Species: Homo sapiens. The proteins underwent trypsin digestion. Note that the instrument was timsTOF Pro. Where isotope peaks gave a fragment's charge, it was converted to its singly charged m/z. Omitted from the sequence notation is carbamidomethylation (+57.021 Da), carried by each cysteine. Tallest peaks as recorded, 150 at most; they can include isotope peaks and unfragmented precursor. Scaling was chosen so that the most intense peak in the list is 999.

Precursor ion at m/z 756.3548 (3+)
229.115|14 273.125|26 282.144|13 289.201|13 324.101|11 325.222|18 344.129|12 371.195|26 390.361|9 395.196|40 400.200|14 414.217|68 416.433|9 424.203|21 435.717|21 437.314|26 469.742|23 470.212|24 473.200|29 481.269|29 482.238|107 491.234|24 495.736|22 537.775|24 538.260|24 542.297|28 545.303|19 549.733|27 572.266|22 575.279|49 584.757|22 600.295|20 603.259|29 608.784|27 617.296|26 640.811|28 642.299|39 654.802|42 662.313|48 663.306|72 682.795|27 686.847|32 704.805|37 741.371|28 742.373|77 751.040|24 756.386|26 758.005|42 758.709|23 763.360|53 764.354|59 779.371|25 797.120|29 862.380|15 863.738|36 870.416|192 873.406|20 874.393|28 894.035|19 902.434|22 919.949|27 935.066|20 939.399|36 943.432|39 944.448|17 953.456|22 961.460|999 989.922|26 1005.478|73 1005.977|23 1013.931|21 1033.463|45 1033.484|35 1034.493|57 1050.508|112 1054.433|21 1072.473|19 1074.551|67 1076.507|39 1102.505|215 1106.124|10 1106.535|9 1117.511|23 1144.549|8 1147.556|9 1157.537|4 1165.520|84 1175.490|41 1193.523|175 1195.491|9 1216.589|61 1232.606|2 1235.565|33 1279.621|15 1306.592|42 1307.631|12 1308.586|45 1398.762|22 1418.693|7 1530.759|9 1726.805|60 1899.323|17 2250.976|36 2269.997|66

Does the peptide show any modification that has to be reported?
Nope.

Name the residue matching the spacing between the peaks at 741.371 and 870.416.
The residue matching the gap of 129.045 is glutamate (E), residue mass 129.043.

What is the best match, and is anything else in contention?
1. LHYPMVEYCIPTTSGEDVR: 0.99

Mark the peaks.
ion	m/z
y9	961.460
b7	870.416
b9	1193.523
a9	1165.520
b3	414.217
y10	1074.551
y11-H2O	1216.589
y7	763.360
y5	575.279
y6	662.313
b10	1306.592
b9-H2O	1175.490
y9-H2O	943.432
b5	642.299
b8	1033.484
b6	741.371
y11-H2O 2+	608.784
b6 2+	371.195
int YPMV	491.234
y10 2+	537.775
b7 2+	435.717
y9-NH3	944.448
int YC	324.101

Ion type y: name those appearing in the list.
y5, y6, y7, y9 and y10.

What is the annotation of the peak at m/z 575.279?
m/z 575.279 is identified as y5, representing the last 5 residues (GEDVR), charge 1+.

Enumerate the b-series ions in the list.
b3, b5, b6, b7, b8, b9 and b10.

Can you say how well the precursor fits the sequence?
Error in ppm: +1.2 (calculated m/z 756.3539).